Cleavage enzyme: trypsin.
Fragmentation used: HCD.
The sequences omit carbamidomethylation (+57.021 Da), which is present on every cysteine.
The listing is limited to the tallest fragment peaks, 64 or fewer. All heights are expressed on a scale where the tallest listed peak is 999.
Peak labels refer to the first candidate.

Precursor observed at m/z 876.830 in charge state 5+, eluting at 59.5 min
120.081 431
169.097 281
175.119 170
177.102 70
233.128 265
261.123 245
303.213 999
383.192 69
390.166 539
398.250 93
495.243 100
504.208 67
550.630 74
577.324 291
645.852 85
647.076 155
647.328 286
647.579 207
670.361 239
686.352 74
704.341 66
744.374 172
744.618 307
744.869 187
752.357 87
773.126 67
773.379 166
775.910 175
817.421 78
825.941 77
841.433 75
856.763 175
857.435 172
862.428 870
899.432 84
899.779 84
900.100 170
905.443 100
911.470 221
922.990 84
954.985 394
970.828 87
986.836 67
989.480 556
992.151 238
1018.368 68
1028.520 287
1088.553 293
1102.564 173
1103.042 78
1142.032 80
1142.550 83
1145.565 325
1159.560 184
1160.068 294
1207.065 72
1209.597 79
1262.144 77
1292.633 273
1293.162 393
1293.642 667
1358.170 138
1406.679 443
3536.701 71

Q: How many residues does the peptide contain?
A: Number of residues: 39.

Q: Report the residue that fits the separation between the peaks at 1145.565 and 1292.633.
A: Taking the difference yields 147.068, in agreement with phenylalanine (F), residue mass 147.068.

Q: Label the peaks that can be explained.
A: 303.213 (y2); 862.428 (y23^3+); 989.480 (b9); 390.166 (internal PYE); 1406.679 (b13); 120.081 (immonium F); 954.985 (y17^2+); 1293.162 (y23^2+); 1145.565 (b11); 1160.068 (y20^2+ iso1); 1088.553 (b10); 577.324 (y10^2+); 1028.520 (y18^2+); 169.097 (internal PA); 1292.633 (b12); 233.128 (internal PY-28); 261.123 (internal PY); 670.361 (b6); 992.151 (y26^3+); 911.470 (y16^2+); 1159.560 (y20^2+); 775.910 (y13^2+); 857.435 (b8-17); 175.119 (y1); 773.379 (y20^3+); 495.243 (b9^2+); 905.443 (y24^3+); 398.250 (b3); 645.852 (y11^2+); 922.990 (y17-64^2+); 817.421 (b7); 550.630 (y14^3+); 383.192 (internal PAVD); 504.208 (internal NPYE)

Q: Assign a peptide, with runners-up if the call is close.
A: RLQSGQFGDVGFNPYEPAVDFFSGDVM[Oxidation]IHPVTNRPADKR [secure]

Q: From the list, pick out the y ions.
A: y1, y2, y10, y11, y13, y14, y16, y17, y18, y20, y23, y24 and y26.

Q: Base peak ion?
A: m/z 303.213 is assigned as y2, that is, the last 2 residues (KR), charge 1+.